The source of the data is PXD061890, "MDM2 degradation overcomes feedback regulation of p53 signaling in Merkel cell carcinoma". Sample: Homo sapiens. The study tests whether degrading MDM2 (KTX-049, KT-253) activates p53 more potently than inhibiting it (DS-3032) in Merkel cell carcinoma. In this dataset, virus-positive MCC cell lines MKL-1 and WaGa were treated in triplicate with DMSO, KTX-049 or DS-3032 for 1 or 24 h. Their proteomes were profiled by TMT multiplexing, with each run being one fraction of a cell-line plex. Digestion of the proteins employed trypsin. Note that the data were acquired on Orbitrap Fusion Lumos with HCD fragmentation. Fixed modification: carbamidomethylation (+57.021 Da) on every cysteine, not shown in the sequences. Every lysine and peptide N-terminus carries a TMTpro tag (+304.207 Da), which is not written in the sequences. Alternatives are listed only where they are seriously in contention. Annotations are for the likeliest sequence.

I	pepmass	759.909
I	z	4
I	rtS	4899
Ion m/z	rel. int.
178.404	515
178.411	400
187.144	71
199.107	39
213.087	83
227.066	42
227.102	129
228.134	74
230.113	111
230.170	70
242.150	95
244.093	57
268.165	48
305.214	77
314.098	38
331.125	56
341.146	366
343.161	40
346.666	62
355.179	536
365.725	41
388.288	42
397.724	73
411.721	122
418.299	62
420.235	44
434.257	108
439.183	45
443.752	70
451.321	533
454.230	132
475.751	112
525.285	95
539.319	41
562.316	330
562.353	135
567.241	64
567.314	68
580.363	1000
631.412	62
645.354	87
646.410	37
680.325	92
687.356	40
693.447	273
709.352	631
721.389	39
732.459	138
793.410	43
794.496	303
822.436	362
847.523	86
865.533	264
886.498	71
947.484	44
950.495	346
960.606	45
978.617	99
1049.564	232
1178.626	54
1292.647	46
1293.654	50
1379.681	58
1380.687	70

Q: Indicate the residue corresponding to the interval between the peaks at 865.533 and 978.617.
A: Peak-to-peak difference 113.084; matches leucine or isoleucine (L/I), residue mass 113.084.

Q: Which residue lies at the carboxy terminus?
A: K, that is, lysine.

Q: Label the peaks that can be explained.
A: 199.107 = internal-PE-CO, 213.087 = internal-PD, 227.102 = internal-PE, 228.134 = internal-QV, 242.150 = internal-IQ, 244.093 = internal-QD, 305.214 = whole tag, 331.125 = internal-QDS, 341.146 = internal-PDQ, 343.161 = internal-VQD, 434.257 = b1+, 439.183 = internal-PEPD, 451.321 = y1+, 454.230 = internal-PDQL, 562.316 = b2+, 562.353 = y2-H2O+, 567.241 = internal-PEPDQ, 567.314 = internal-PDQLL, 580.363 = y2+, 645.354 = b3-CH4SO+, 680.325 = internal-PEPDQL, 693.447 = y3+, 709.352 = b3+, 794.496 = y4+, 822.436 = b4+, 847.523 = y5-H2O+, 865.533 = y5+, 886.498 = b5-CH4SO+, 950.495 = b5+, 960.606 = y6-H2O+, 978.617 = y6+, 1049.564 = b6+, 1292.647 = b8+, 1293.654 = b8+ M+1, 1379.681 = b9+, 1380.687 = b9+ M+1

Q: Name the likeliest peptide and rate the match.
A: EQM[+15.9949]IQVQDSPEPDQLLATLEK (0.99)

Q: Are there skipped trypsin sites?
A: No.